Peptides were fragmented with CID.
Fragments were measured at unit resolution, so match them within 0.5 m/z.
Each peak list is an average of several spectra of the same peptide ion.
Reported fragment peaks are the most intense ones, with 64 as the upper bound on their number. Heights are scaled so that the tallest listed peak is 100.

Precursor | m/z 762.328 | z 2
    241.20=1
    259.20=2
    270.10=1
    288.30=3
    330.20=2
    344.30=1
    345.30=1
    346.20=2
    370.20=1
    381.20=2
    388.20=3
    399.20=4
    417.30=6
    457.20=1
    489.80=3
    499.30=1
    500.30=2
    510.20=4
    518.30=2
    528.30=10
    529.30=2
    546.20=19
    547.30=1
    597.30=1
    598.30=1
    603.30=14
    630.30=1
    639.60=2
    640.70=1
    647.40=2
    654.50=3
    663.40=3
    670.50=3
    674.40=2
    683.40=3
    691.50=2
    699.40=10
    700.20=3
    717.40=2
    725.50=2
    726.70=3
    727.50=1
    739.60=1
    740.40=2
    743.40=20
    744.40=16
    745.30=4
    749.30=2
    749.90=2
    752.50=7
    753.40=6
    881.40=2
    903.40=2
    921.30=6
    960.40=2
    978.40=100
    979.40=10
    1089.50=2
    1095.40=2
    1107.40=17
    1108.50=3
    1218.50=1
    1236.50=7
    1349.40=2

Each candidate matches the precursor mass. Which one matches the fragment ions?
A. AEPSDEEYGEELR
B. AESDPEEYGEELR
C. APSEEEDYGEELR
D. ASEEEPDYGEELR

The answer is D, ASEEEPDYGEELR. Matched ions (b and y): 11 for A, 11 for B, 11 for C and 13 for D.

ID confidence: confident
Peak assignments: 489.80: y8(2+), 518.30: a5, 528.30: y4-H2O or b5-H2O, 546.20: b5 or y4, 603.30: y5, 683.40: y11(2+), 749.30: y6-NH3, 881.40: y7, 903.40: b8-H2O, 921.30: b8, 978.40: y8, 979.40: y8 M+1, 1107.40: b10 or y9, 1349.40: b12